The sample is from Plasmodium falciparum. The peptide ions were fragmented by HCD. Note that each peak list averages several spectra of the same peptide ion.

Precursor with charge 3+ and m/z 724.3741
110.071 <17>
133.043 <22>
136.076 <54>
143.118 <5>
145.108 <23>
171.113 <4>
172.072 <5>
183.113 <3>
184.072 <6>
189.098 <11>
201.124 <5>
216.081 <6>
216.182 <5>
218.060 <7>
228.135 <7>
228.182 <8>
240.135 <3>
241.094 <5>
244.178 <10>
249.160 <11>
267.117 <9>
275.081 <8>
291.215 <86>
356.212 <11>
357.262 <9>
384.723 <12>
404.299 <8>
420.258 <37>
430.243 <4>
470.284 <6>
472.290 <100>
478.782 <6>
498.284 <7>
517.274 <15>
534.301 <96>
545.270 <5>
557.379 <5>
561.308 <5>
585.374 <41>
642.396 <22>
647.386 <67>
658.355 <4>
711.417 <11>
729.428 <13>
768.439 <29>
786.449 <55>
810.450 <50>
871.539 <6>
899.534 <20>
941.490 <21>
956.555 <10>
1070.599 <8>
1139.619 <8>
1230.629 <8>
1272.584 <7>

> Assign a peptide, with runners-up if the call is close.
- [+144.1021]-VLDIGSGLGGGC[+57.0215]MYINEK[+144.1021] 0.99

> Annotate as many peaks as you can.
133.043 [Imm-C(cam)], 136.076 [Imm-Y], 143.118 [int IG-CO], 145.108 [whole tag], 171.113 [int IG], 172.072 [int GGG], 216.182 [a1], 218.060 [int GC[+57.0215]], 228.135 [int IN], 244.178 [b1], 275.081 [int GGC[+57.0215]], 291.215 [y1], 357.262 [b2], 420.258 [y2], 472.290 [b3], 517.274 [y3-NH3], 534.301 [y3], 557.379 [a4], 585.374 [b4], 642.396 [b5], 647.386 [y4], 711.417 [b6-H2O], 729.428 [b6], 768.439 [b7-H2O], 786.449 [b7], 810.450 [y5], 871.539 [a8], 899.534 [b8], 941.490 [y6], 956.555 [b9], 1070.599 [b11], 1230.629 [b12], 1272.584 [y10]

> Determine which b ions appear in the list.
b1, b2, b3, b4, b5, b6, b7, b8, b9, b11 and b12.

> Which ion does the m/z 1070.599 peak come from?
The ion b11 accounts for m/z 1070.599: the first 11 residues (VLDIGSGLGGG), charge 1+.

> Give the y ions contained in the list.
y1, y2, y3, y4, y5, y6 and y10.

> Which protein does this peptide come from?
Phosphoethanolamine N-methyltransferase (PMT, Q8IDQ9), residues 59 to 76.